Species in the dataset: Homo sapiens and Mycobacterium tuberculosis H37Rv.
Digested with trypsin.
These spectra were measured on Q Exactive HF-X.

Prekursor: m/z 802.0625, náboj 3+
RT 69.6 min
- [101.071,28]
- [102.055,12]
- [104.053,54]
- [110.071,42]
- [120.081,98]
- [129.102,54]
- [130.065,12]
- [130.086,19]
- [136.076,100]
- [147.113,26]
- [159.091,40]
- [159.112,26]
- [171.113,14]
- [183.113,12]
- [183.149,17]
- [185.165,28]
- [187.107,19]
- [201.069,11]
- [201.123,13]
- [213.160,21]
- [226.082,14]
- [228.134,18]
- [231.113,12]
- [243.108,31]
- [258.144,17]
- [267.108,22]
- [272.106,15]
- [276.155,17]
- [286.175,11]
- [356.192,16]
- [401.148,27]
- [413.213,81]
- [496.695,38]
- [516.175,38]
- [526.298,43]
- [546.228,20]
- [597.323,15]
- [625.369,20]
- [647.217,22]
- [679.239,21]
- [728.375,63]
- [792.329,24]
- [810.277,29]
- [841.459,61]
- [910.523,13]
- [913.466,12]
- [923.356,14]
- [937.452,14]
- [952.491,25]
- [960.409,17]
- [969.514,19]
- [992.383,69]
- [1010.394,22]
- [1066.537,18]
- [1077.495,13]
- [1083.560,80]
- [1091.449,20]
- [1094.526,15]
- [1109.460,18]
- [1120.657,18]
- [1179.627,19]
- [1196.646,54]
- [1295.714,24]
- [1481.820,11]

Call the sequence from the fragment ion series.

The precursor at m/z 802.0625 with charge 3+ has a neutral mass of 2403.166 Da.

y ladder (C-terminus first), start = water + proton (19.018):
y1 147.113: +128.095 = K
y2 276.155: +129.042 = E
y3 413.213: +137.058 = H
y4 526.298: +113.085 = L/I
y5 625.369: +99.071 = V
y6 728.375: +103.006 = C
y7 841.459: +113.084 = L/I
y8 969.514: +128.055 = Q
y9 1083.560: +114.046 = N
y10 1196.646: +113.086 = L/I
y11 1295.714: +99.068 = V
y13 1481.820: +186.106 = perhaps S + V (order unknown)
Step from the final y ion to the whole peptide (MH+): 922.35 = an unresolved gap

b series, N-terminal end first, starting from the mass of a proton (1.007):
b? 647.217: +646.210 = an unresolved gap
b? 810.277: +163.060 = Y
b? 923.356: +113.079 = L/I
b? 1010.394: +87.038 = S
b? 1109.460: +99.066 = V

From these steps alone: {646.210}YLSVVLNQLCVLHEK. L is written for L/I.

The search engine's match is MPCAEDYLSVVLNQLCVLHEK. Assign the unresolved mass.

646.210 = MPCAED (calculated 646.209)
Total: 2403.164 Da calculated, 2403.166 Da from the precursor.

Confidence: confident
Interpreted peaks:
y1	147.113
y2	276.155
y3	413.213
y4	526.298
y5	625.369
y6	728.375
y7	841.459
y8	969.514
y9	1083.560
y10	1196.646
y11	1295.714
y13	1481.820
b6	647.217
b7	810.277
b8	923.356
b9	1010.394
b10	1109.460
y1-H2O	129.102
y1-NH3	130.086
y2-H2O	258.144
y8-NH3	952.491
y9-NH3	1066.537
y10-NH3	1179.627
b9-H2O	992.383
b10-H2O	1091.449
SV-CO internal	159.112
LS-H2O internal	183.113
VL-CO internal	185.165
SV internal	187.107
PC internal	201.069
LS internal	201.123
VL internal	213.160
LN internal	228.134
NQ internal	243.108
HE internal	267.108
PCA internal	272.106
SVV internal	286.175
LNQ internal	356.192
PCAE internal	401.148
PCAED internal	516.175
PCAEDY internal	679.239
immonium Q	101.071
immonium E	102.055
immonium M	104.053
immonium H	110.071
immonium Y	136.076